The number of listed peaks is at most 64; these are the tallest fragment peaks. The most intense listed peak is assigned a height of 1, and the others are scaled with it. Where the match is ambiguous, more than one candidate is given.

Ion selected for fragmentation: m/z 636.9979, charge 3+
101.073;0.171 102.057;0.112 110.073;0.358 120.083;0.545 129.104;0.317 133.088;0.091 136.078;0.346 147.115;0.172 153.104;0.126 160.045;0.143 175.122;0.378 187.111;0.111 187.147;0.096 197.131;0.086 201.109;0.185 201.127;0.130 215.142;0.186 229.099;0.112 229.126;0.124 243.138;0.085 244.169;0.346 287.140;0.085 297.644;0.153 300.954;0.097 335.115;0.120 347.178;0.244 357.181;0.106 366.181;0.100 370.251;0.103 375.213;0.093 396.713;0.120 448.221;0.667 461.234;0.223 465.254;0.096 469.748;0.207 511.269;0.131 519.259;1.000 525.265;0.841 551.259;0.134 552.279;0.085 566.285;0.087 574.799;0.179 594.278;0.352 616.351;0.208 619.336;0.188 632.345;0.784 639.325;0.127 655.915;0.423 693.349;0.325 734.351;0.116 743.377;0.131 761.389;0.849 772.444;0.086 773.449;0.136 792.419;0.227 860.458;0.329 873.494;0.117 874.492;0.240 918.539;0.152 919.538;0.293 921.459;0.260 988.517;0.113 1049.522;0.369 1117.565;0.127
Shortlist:
* PMVEHVVEQVELAGTDR	99%
Mods: none
Chemical formula: C81H133N23O28S
Calculated monoisotopic mass: 1907.9411 Da
Precursor mass error: +16.1 ppm
Share of listed intensity explained: 62%
Protein's organism: Carnobacterium divergens
Order not shown by the fragments: P1-H5, G14-D16
Explained peaks:
mz,ion
101.073,immonium Q
102.057,immonium E
110.073,immonium H
175.122,y1
201.109,a2
215.142,int. EL-CO
243.138,int. EL
297.644,b5++
347.178,b6++
357.181,int. VEQ
366.181,int. VEH
396.713,b7++
448.221,y4
461.234,b8++
465.254,int. VEHV
519.259,y5
525.265,b9++
566.285,b10-NH3++
574.799,b10++
594.278,b5
632.345,y6
639.325,b11++
693.349,b6
743.377,y7-H2O
761.389,y7
792.419,b7
860.458,y8
921.459,b8
988.517,y9
1049.522,b9
1117.565,y10

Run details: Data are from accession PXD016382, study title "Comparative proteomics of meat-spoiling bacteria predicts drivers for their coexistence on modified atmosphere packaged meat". Sample details: material: bacterial cells; medium: meat simulation medium; time: exponential growth phase. Peptides were produced with trypsin as the protease. Spectra from Q Exactive HF-X, fragmentation method HCD.